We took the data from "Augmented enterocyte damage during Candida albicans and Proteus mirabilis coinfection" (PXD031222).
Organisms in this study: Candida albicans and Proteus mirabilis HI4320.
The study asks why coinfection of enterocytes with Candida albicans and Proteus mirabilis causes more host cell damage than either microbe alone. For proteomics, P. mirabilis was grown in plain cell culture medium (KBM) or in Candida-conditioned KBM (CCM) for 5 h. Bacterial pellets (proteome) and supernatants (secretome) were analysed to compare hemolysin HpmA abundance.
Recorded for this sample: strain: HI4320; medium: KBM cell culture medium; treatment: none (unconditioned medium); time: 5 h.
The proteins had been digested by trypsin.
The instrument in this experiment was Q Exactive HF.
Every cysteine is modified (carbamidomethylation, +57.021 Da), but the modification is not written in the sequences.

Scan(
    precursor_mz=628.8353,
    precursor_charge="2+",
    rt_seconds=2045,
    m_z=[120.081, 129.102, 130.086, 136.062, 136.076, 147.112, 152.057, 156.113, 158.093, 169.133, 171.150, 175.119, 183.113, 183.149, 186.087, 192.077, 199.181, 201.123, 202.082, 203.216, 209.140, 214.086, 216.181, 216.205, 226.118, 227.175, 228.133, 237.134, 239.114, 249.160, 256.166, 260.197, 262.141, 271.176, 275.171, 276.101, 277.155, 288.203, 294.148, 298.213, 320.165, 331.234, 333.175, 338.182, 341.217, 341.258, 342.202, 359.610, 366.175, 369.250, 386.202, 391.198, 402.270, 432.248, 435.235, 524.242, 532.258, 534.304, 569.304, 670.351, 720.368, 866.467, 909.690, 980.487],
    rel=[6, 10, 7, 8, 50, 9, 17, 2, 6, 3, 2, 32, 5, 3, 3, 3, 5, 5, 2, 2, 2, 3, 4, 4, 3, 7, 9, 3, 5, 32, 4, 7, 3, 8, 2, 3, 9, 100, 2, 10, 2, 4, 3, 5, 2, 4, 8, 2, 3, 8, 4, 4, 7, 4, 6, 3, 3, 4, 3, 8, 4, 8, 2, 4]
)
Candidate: YLNPVTHVADK
Probability: 99%
Next best: none in contention
Modifications: none | Molecular formula: C57H89N15O17 | Error: -0.0 ppm | Intensity explained: 33% | Backbone bonds with an ion: 8 of 10 | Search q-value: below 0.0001 | Order not fixed by the main ion series: Y1-L2, P4-V5
Fragment matches:
136.076 → immonium Y
249.160 → a2
129.102 → y1-H2O
277.155 → b2
147.112 → y1
866.467 → y8
670.351 → y6
130.086 → y1-NH3
435.235 → internal PVTH
338.182 → internal VTH
534.304 → internal PVTHV
391.198 → b3
432.248 → y4
569.304 → y5
262.141 → y2
333.175 → y3